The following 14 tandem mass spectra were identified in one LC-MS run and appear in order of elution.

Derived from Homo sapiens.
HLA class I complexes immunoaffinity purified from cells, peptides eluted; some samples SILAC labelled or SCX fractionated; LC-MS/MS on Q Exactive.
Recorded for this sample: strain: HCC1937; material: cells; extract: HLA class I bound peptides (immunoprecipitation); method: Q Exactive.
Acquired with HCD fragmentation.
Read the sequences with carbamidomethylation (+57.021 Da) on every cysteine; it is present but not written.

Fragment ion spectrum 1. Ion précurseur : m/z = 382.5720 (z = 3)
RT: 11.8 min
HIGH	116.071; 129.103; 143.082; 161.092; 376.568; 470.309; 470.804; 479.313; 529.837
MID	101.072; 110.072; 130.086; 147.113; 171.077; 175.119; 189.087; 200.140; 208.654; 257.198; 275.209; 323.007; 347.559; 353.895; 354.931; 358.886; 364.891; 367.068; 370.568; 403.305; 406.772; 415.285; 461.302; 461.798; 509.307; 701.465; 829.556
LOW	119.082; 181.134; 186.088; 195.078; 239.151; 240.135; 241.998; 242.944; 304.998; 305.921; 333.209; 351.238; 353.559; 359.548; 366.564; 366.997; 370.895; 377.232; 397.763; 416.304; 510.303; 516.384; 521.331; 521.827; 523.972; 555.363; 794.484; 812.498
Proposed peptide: STQKGQIKKK
Chance of being right: 0.99
Lower-ranked matches: none
Calculated mass: 1144.6928 Da | Residues the ladder does not order: G5-Q6
Fragment annotation: 101.072 [immonium Q], 129.103 [y1-H2O], 130.086 [y1-NH3], 147.113 [y1], 161.092 [a2], 171.077 [b2-H2O], 189.087 [b2], 257.198 [y2-H2O], 275.209 [y2], 351.238 [y6^2+], 353.559 [y9^3+], 376.568 [precursor-H2O^3+], 403.305 [y3], 406.772 [y7-NH3^2+], 415.285 [y7^2+], 470.804 [y8-NH3^2+], 479.313 [y8^2+], 516.384 [y4], 521.331 [y9-NH3^2+], 529.837 [y9^2+], 701.465 [y6], 829.556 [y7]

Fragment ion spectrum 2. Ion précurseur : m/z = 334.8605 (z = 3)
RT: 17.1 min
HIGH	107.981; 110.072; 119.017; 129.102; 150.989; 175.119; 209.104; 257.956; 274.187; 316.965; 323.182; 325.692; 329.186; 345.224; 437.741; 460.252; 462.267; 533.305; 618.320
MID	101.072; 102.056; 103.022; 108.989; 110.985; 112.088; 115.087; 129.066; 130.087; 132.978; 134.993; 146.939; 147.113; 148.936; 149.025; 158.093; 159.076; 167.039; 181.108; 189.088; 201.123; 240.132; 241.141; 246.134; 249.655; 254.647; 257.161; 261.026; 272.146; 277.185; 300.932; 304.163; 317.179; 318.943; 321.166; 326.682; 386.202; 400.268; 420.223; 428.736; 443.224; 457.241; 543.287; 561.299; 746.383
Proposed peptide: KKQGTDAVR
Chance of being right: 0.99
Lower-ranked matches: none
Calculated mass: 1001.5618 Da | Residues the ladder does not order: none
Fragment annotation: 101.072 [immonium Q], 112.088 [immonium R-NH3], 129.102 [b2^2+], 158.093 [y1-NH3], 159.076 [GT internal], 175.119 [y1], 257.161 [y2-NH3], 272.146 [y5-H2O^2+], 274.187 [y2], 321.166 [b6-NH3^2+], 329.186 [precursor-NH3^3+], 345.224 [y3], 428.736 [y8-H2O^2+], 437.741 [y8^2+], 443.224 [y4-NH3], 460.252 [y4], 543.287 [y5-H2O], 561.299 [y5], 618.320 [y6], 746.383 [y7]

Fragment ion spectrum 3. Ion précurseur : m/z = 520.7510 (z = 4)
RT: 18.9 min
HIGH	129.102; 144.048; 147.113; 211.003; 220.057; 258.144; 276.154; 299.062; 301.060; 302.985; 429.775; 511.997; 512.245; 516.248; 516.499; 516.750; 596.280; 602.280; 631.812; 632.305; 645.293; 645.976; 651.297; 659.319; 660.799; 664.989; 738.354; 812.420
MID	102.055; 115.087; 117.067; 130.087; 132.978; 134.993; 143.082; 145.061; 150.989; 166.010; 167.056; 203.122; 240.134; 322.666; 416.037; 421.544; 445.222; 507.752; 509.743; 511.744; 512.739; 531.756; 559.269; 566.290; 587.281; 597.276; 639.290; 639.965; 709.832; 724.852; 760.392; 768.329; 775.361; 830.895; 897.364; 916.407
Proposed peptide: SGTRTEKEEERDEKEEK
Chance of being right: 0.99
Lower-ranked matches: none
Calculated mass: 2078.9716 Da | Residues the ladder does not order: T3-E6, E10-D12, E13-K14
Fragment annotation: 102.055 [immonium E], 117.067 [a2], 129.102 [y1-H2O], 130.087 [y1-NH3], 145.061 [b2], 147.113 [y1], 258.144 [y2-H2O], 276.154 [y2], 322.666 [y5-H2O^2+], 445.222 [b8^2+], 509.743 [b9^2+], 516.248 [precursor-H2O^4+], 516.499 [precursor-NH3^4+], 516.750 [precursor-NH3^4+ 13C], 531.756 [y8^2+], 559.269 [b14^3+], 587.281 [y9-H2O^2+], 596.280 [y9^2+], 602.280 [b15^3+], 632.305 [b6], 645.293 [b16^3+], 645.976 [y15^3+], 660.799 [y10^2+], 664.989 [y16^3+], 709.832 [b12^2+], 724.852 [y11^2+], 760.392 [b7], 830.895 [y13-H2O^2+]

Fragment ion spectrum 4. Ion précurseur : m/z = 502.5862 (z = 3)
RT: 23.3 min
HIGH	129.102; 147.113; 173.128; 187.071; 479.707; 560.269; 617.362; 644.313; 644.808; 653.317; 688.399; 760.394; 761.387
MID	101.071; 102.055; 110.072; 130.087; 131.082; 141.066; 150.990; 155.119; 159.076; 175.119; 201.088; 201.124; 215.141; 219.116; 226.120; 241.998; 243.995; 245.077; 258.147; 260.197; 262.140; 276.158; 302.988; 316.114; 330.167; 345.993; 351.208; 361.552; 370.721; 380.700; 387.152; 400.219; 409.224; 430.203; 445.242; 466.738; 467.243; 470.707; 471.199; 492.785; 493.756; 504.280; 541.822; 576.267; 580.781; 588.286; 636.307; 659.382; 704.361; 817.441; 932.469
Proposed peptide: AM[+15.9949]QRADEALNKDK
Chance of being right: 0.99
Lower-ranked matches: none
Calculated mass: 1504.7304 Da | Residues the ladder does not order: A1-A5, N10-K11
Fragment annotation: 101.071 [immonium Q], 102.055 [immonium E], 129.102 [y1-H2O], 130.087 [y1-NH3], 147.113 [y1], 262.140 [y2], 400.219 [y7-H2O^2+], 409.224 [y7^2+], 466.738 [y8^2+], 504.280 [y4], 617.362 [y5], 688.399 [y6], 817.441 [y7], 932.469 [y8]

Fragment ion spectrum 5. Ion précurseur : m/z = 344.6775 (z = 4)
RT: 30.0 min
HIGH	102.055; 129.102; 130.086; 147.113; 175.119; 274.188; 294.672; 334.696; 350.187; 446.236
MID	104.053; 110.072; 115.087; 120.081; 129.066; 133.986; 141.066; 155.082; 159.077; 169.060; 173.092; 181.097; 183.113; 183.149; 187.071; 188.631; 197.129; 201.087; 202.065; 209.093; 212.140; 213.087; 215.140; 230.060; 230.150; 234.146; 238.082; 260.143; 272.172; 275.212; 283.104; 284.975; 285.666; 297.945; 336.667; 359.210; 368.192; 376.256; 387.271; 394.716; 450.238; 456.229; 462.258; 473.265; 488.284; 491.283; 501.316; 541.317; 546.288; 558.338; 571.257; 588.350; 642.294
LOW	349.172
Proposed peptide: KMVNDAEPDTKK
Chance of being right: 0.99
Lower-ranked matches: none
Calculated mass: 1374.6813 Da | Residues the ladder does not order: K1-M2, N4-D5, A6-E7
Fragment annotation: 102.055 [immonium E], 104.053 [immonium M], 129.102 [y1-H2O], 130.086 [y1-NH3], 147.113 [y1], 188.631 [y3^2+], 260.143 [b2], 275.212 [y2], 285.666 [y5-H2O^2+], 294.672 [y5^2+], 350.187 [y6-H2O^2+], 359.210 [b3], 376.256 [y3], 394.716 [y7^2+], 456.229 [b4-NH3], 491.283 [y4], 571.257 [b5-NH3], 642.294 [b6-NH3]

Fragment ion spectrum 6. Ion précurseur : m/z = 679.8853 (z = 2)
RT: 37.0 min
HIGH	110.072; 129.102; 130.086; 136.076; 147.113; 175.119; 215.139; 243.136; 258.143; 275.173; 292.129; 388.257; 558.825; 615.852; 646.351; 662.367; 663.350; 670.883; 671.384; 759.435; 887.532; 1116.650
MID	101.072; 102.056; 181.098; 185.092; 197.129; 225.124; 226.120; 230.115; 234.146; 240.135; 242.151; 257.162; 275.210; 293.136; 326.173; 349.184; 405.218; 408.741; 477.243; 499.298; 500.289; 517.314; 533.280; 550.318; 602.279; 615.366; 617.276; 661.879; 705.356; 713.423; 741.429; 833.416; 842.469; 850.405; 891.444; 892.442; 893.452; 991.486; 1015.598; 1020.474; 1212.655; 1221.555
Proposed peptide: ELTQKLEQNKK
Chance of being right: 0.99
Lower-ranked matches: none
Calculated mass: 1357.7565 Da | Residues the ladder does not order: Q8-N9
Fragment annotation: 101.072 [immonium Q], 102.056 [a1], 129.102 [y1-H2O], 130.086 [y1-NH3], 147.113 [y1], 215.139 [a2], 225.124 [b2-H2O], 230.115 [TQ internal], 243.136 [b2], 257.162 [QK internal], 275.210 [y2], 326.173 [b3-H2O], 477.243 [b8-NH3^2+], 499.298 [y8-H2O^2+], 500.289 [y4-NH3], 517.314 [y4], 550.318 [y9-NH3^2+], 558.825 [y9^2+], 615.366 [y10^2+], 646.351 [y5], 670.883 [precursor-H2O^2+], 671.384 [precursor-NH3^2+], 713.423 [b6], 741.429 [y6-H2O], 759.435 [y6], 842.469 [b7], 887.532 [y7], 1015.598 [y8], 1116.650 [y9], 1212.655 [b10]

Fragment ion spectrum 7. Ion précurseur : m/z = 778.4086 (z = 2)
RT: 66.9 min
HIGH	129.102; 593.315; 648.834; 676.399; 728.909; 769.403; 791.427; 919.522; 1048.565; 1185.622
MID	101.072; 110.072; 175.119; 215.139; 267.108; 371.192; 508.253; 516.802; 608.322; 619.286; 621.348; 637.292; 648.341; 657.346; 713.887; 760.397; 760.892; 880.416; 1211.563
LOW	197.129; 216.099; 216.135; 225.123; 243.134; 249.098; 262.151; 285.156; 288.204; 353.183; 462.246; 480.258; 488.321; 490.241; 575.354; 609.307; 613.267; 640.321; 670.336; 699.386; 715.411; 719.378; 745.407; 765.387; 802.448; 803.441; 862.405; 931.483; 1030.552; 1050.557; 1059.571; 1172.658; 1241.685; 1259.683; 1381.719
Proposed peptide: ELQHEKDTSSLLR
Chance of being right: 0.99
Lower-ranked matches: none
Calculated mass: 1554.8002 Da | Residues the ladder does not order: S10-L11
Fragment annotation: 101.072 [immonium Q], 110.072 [immonium H], 175.119 [y1], 215.139 [a2], 225.123 [b2-H2O], 243.134 [b2], 249.098 [HE-H2O internal], 267.108 [HE internal], 288.204 [y2], 353.183 [b3-H2O], 371.192 [b3], 480.258 [a4], 488.321 [y4], 490.241 [b4-H2O], 508.253 [b4], 575.354 [y5], 593.315 [y10^2+], 619.286 [b5-H2O], 637.292 [b5], 648.341 [y11-H2O^2+], 648.834 [y11-NH3^2+], 657.346 [y11^2+], 676.399 [y6], 713.887 [y12^2+], 765.387 [b6], 769.403 [precursor-H2O^2+], 791.427 [y7], 862.405 [b7-H2O], 880.416 [b7], 919.522 [y8], 1030.552 [y9-H2O], 1048.565 [y9], 1185.622 [y10]

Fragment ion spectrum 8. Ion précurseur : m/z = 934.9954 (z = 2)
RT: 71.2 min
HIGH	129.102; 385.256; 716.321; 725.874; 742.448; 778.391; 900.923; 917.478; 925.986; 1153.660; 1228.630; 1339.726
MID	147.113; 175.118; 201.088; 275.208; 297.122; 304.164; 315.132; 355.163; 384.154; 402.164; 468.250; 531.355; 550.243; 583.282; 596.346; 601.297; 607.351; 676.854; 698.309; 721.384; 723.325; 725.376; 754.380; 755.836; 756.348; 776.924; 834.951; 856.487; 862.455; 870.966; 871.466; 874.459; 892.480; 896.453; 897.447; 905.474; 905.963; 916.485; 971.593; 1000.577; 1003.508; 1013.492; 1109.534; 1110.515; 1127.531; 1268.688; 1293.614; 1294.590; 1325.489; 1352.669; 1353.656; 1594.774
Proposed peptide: EANSKADPSLNPEQLKK
Chance of being right: 0.99
Lower-ranked matches: none
Calculated mass: 1867.9640 Da | Residues the ladder does not order: E1-A2, P8-L10, P12-L15
Fragment annotation: 129.102 [y1-H2O], 147.113 [y1], 201.088 [b2], 275.208 [y2], 297.122 [b3-H2O], 315.132 [b3], 355.163 [PEQ internal], 384.154 [b4-H2O], 402.164 [b4], 583.282 [b6-H2O], 596.346 [PEQLK internal], 601.297 [b6], 698.309 [b7-H2O], 716.321 [b7], 742.448 [y6], 834.951 [y15^2+], 856.487 [y7], 925.986 [precursor-H2O^2+], 1013.492 [b10], 1109.534 [b11-H2O], 1110.515 [b11-NH3], 1127.531 [b11], 1153.660 [y10], 1268.688 [y11], 1339.726 [y12], 1594.774 [b15]

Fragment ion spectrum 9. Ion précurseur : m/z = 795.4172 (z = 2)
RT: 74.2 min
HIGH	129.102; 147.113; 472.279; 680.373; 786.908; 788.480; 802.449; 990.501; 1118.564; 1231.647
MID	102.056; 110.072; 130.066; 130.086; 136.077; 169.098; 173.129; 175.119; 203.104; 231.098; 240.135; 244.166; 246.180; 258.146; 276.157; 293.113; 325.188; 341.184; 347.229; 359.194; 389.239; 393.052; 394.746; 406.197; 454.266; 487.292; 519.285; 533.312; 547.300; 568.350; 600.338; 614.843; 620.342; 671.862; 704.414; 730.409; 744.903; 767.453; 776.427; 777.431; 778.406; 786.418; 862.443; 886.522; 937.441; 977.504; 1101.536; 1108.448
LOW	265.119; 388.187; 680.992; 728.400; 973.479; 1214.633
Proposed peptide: TEKLQQNQSWTVK
Chance of being right: 0.99
Lower-ranked matches: none
Calculated mass: 1588.8209 Da | Residues the ladder does not order: N7-Q8
Fragment annotation: 102.056 [immonium E], 129.102 [y1-H2O], 130.086 [y1-NH3], 147.113 [y1], 203.104 [a2], 231.098 [b2], 240.135 [EK-H2O internal], 246.180 [y2], 258.146 [EK internal], 341.184 [b3-H2O], 347.229 [y3], 359.194 [b3], 454.266 [b4-H2O], 472.279 [b4], 533.312 [y4], 600.338 [b5], 620.342 [y5], 671.862 [y11-NH3^2+], 680.373 [y11^2+], 728.400 [b6], 744.903 [y12^2+], 786.418 [precursor-H2O^2+], 786.908 [precursor-NH3^2+], 862.443 [y7], 973.479 [y8-NH3], 990.501 [y8], 1101.536 [y9-NH3], 1118.564 [y9], 1214.633 [y10-NH3], 1231.647 [y10]

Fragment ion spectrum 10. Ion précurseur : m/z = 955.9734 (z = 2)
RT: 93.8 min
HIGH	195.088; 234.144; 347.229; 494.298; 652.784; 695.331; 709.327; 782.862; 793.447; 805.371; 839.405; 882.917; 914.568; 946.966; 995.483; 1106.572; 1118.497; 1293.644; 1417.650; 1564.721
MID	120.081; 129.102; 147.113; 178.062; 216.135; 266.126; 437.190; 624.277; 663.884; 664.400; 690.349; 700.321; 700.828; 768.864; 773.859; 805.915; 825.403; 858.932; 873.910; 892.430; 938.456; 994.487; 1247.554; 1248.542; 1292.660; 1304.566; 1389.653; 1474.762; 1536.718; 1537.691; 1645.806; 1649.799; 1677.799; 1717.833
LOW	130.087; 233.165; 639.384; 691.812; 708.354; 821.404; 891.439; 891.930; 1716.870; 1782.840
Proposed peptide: GHAGNPRDPTDEGIFISK
Chance of being right: 0.99
Lower-ranked matches: none
Calculated mass: 1909.9282 Da | Residues the ladder does not order: G1-H2, G4-N5, P6-R7, P9-D11
Fragment annotation: 120.081 [immonium F], 129.102 [y1-H2O], 130.087 [y1-NH3], 147.113 [y1], 195.088 [b2], 216.135 [y2-H2O], 234.144 [y2], 266.126 [b3], 347.229 [y3], 437.190 [b5], 494.298 [y4], 624.277 [b12^2+], 652.784 [b13^2+], 664.400 [y6], 690.349 [b7], 700.321 [b14-H2O^2+], 700.828 [b14-H2O^2+ 13C], 709.327 [b14^2+], 773.859 [b15-H2O^2+], 782.862 [b15^2+], 793.447 [y7], 805.371 [b8], 839.405 [b16^2+], 858.932 [y16^2+], 873.910 [b17-H2O^2+], 882.917 [b17^2+], 891.439 [y8-NH3], 946.966 [precursor-H2O^2+], 1106.572 [y10], 1118.497 [b11], 1247.554 [b12], 1304.566 [b13], 1389.653 [a14], 1417.650 [b14], 1474.762 [y13], 1536.718 [a15], 1564.721 [b15], 1645.806 [y15], 1649.799 [a16], 1677.799 [b16], 1716.870 [y16]

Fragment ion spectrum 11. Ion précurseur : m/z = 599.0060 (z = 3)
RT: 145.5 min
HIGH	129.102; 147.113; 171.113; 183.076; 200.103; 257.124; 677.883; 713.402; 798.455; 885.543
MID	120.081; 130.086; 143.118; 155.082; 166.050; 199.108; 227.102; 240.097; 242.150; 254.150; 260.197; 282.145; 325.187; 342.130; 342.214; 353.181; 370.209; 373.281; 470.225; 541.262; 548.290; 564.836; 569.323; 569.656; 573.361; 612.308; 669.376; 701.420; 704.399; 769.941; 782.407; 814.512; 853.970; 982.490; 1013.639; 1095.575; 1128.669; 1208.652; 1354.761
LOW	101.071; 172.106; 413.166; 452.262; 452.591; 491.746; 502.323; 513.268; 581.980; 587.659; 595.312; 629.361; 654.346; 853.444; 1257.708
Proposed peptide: AQGIAPEDKAIQAELLK
Chance of being right: 0.99
Lower-ranked matches: none
Calculated mass: 1793.9887 Da | Residues the ladder does not order: A1-Q2
Fragment annotation: 101.071 [immonium Q], 129.102 [y1-H2O], 130.086 [y1-NH3], 143.118 [GI-CO internal], 147.113 [y1], 171.113 [GI internal], 172.106 [a2], 183.076 [b2-NH3], 199.108 [PE-CO internal], 200.103 [b2], 227.102 [PE internal], 240.097 [b3-NH3], 242.150 [IQ internal], 257.124 [b3], 260.197 [y2], 342.130 [PED internal], 342.214 [a4], 353.181 [b4-NH3], 370.209 [b4], 373.281 [y3], 413.166 [APED internal], 470.225 [PEDK internal], 502.323 [y4], 541.262 [PEDKA internal], 564.836 [y10^2+], 573.361 [y5], 629.361 [y11^2+], 654.346 [PEDKAI internal], 669.376 [y12-NH3^2+], 677.883 [y12^2+], 701.420 [y6], 704.399 [y13-H2O^2+], 713.402 [y13^2+], 769.941 [y14^2+], 798.455 [y15^2+], 814.512 [y7], 853.970 [y16-NH3^2+], 885.543 [y8], 1013.639 [y9], 1128.669 [y10], 1257.708 [y11], 1354.761 [y12]

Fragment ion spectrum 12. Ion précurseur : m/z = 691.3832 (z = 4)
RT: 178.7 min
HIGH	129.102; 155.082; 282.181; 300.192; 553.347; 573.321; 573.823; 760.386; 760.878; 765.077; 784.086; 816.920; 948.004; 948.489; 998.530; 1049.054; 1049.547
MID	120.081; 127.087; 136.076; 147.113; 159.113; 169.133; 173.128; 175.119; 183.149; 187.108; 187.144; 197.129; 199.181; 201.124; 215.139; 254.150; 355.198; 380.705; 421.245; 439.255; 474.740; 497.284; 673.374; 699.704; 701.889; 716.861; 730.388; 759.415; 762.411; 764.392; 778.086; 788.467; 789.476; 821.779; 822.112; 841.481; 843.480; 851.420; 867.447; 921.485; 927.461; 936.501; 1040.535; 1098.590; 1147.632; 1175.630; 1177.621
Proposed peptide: VSLLGPVTTPEHQLLKTPSSSSLSQR
Chance of being right: 0.99
Lower-ranked matches: none
Calculated mass: 2761.4974 Da | Residues the ladder does not order: V1-S2, P10-L15, K16-T17, S20-Q25
Fragment annotation: 159.113 [a2], 175.119 [y1], 187.108 [b2], 254.150 [GPV internal], 282.181 [b3-H2O], 300.192 [b3], 355.198 [GPVT internal], 474.740 [y9^2+], 699.704 [y19^3+], 764.392 [y7], 765.077 [y21^3+], 784.086 [y22^3+], 821.779 [y23^3+], 822.112 [y23^3+ 13C], 851.420 [y8], 948.004 [y17^2+], 998.530 [y18^2+], 1040.535 [y19-NH3^2+], 1049.054 [y19^2+], 1049.547 [y19^2+ 13C], 1098.590 [y20^2+], 1175.630 [y22^2+], 1177.621 [y11]

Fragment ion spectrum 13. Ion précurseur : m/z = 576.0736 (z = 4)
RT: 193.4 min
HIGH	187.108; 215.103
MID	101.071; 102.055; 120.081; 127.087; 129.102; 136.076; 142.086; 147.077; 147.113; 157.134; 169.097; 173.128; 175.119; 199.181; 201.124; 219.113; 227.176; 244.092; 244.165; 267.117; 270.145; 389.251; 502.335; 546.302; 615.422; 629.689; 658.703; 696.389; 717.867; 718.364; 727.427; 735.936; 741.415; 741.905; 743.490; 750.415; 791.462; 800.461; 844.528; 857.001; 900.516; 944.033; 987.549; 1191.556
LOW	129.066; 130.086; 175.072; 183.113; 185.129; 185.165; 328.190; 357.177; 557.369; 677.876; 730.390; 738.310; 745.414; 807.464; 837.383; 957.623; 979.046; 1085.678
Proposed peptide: DVLSSSLEEQKQLTQLINKK
Chance of being right: 0.99
Lower-ranked matches: none
Calculated mass: 2300.2587 Da | Residues the ladder does not order: D1-V2, E9-K11, T14-Q15, N18-K19
Fragment annotation: 101.071 [immonium Q], 102.055 [immonium E], 129.102 [y1-H2O], 130.086 [y1-NH3], 147.077 [SS-CO internal], 147.113 [y1], 173.128 [LS-CO internal], 175.072 [SS internal], 183.113 [LS-H2O internal], 187.108 [a2], 199.181 [LI-CO internal], 201.124 [LS internal], 215.103 [b2], 227.176 [LI internal], 328.190 [b3], 389.251 [y3], 502.335 [y4], 615.422 [y5], 629.689 [y16^3+], 658.703 [y17^3+], 696.389 [y18^3+], 727.427 [y12-NH3^2+], 735.936 [y12^2+], 791.462 [y13-H2O^2+], 800.461 [y13^2+], 844.528 [y7], 857.001 [y14^2+], 900.516 [y15^2+], 944.033 [y16^2+], 957.623 [y8], 979.046 [y17-NH3^2+], 987.549 [y17^2+], 1085.678 [y9]

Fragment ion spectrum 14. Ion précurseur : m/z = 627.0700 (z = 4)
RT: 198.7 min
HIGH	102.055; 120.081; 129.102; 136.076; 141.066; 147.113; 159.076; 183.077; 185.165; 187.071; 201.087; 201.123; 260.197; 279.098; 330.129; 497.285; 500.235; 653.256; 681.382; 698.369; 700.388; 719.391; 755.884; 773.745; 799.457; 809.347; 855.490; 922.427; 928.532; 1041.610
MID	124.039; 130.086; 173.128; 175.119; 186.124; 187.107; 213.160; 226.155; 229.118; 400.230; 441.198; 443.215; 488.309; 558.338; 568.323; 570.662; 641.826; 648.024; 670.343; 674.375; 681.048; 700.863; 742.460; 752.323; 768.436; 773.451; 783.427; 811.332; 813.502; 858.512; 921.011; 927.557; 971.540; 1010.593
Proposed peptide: GEYDVTMPKVESEIKVPDVELK
Chance of being right: 0.90
Lower-ranked matches: none
Calculated mass: 2504.2720 Da | Residues the ladder does not order: G1-E2, P8-I14, P17-D18, V19-E20
Fragment annotation: 102.055 [immonium E], 129.102 [y1-H2O], 130.086 [y1-NH3], 136.076 [immonium Y], 147.113 [y1], 159.076 [a2], 187.071 [b2], 260.197 [y2], 400.230 [y7^2+], 441.198 [PDVE internal], 488.309 [y4], 570.662 [y15^3+], 648.024 [y17^3+], 670.343 [PKVESE internal], 681.048 [y18^3+], 681.382 [y18^3+ 13C], 700.388 [y6], 719.391 [y19^3+], 773.745 [y20^3+], 799.457 [y7], 855.490 [y15^2+], 921.011 [y16^2+], 927.557 [y8], 971.540 [y17^2+]